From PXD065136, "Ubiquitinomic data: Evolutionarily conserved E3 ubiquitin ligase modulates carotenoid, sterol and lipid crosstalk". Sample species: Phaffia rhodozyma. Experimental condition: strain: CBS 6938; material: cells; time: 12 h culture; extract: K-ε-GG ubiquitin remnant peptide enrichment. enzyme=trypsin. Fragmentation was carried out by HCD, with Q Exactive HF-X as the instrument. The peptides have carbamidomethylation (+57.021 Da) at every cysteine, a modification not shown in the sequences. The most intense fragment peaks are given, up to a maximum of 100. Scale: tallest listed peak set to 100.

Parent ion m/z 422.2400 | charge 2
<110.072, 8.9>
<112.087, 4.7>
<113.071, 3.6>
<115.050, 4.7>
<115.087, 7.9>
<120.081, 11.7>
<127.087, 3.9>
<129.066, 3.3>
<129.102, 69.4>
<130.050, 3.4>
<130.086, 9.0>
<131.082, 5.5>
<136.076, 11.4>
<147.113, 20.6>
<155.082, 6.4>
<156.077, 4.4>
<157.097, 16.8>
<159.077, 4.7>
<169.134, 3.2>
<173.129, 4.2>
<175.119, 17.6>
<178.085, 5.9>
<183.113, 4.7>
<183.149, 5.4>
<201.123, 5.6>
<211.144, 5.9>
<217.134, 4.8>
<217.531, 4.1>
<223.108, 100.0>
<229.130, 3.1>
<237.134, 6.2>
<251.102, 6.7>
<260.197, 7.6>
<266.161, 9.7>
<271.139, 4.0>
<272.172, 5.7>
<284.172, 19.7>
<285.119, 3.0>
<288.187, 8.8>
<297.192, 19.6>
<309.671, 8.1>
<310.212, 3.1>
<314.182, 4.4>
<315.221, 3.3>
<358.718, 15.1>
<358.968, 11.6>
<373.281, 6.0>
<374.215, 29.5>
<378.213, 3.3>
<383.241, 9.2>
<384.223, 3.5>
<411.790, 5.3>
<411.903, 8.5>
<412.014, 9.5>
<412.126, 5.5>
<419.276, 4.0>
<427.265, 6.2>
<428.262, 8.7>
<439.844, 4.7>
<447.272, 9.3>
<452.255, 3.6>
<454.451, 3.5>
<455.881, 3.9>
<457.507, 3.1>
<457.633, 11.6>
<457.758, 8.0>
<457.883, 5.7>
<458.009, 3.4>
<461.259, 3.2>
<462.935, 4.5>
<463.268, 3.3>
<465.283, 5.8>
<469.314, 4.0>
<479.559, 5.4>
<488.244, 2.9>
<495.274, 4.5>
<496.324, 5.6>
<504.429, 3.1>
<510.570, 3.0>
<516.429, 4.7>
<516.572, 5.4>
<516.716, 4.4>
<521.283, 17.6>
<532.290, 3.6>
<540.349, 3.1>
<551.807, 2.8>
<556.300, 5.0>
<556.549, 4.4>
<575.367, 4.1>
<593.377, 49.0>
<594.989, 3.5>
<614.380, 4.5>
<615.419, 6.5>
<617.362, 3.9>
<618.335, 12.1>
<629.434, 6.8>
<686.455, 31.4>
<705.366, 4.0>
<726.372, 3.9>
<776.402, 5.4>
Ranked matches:
1. SYPLVHK (confident, 99%)
Modified residues: none
Theoretical neutral mass: 842.4650 Da
Cleavages seen: 5 of 6
From protein: Carboxypeptidase s (A0A0F7SIS4)
Neutral mass: 842.465 Da
Order not fixed by the main ion series: S1-Y2
Assigned peaks: imm(H) (110.072) | y1-18 (129.102) | y1-17 (130.086) | imm(Y) (136.076) | y1 (147.113) | a2 (223.108) | b2 (251.102) | y2-18 (266.161) | y2 (284.172) | y5^2 (297.192) | int PLV (310.212) | y3 (383.241) | int PLVH (447.272) | y4 (496.324) | y5 (593.377)